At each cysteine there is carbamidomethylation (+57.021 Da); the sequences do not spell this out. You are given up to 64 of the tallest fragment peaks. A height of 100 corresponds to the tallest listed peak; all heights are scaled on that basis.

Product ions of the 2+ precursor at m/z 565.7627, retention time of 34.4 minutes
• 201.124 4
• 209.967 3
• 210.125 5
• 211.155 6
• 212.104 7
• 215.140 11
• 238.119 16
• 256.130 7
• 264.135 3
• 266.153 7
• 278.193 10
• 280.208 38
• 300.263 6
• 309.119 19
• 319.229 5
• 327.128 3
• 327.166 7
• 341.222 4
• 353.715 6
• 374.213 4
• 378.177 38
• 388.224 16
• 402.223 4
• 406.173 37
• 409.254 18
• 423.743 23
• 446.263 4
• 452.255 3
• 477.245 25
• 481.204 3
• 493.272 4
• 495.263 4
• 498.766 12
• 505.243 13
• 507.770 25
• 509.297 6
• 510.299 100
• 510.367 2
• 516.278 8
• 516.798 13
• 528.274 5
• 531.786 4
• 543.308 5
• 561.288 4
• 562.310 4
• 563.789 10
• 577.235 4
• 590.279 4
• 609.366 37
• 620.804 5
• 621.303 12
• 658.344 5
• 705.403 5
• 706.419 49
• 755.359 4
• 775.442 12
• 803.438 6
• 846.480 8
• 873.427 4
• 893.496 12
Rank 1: EGAS[+79.9663]PVTEVR[+6.0201] (confidence 99%)
Formula: C37[13C]6H74N13O20P | Calculated mass: 1129.5112 Da | Intensity explained: 45% | Backbone bonds with an ion: 6 of 9 | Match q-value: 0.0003 | Species: Homo sapiens | Measured neutral mass: 1129.511 Da
Assignments:
510.299 → y4+
706.419 → y6+
280.208 → y2+
609.366 → y5+
423.743 → y8-H3PO4++
409.254 → y3+
388.224 → y7-H3PO4++
775.442 → y7-H3PO4+
846.480 → y8-H3PO4+
353.715 → y6++
873.427 → y7+
201.124 → internal VT
493.272 → y4-NH3+
327.128 → b4-H3PO4+
452.255 → y9-H3PO4++

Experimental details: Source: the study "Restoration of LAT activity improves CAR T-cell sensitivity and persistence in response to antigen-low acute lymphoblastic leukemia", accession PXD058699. This sample is of Homo sapiens origin. Experimental condition: strain: Jurkat (CD22BBz CAR clone) co-incubated with NALM6; material: cells; time: 15 min co-incubation; extract: phosphopeptides (TiO2 and Fe-NTA enrichment); fraction: high pH fraction 5. Cleavage enzyme: trypsin. Run on Q Exactive HF-X, fragmented with HCD.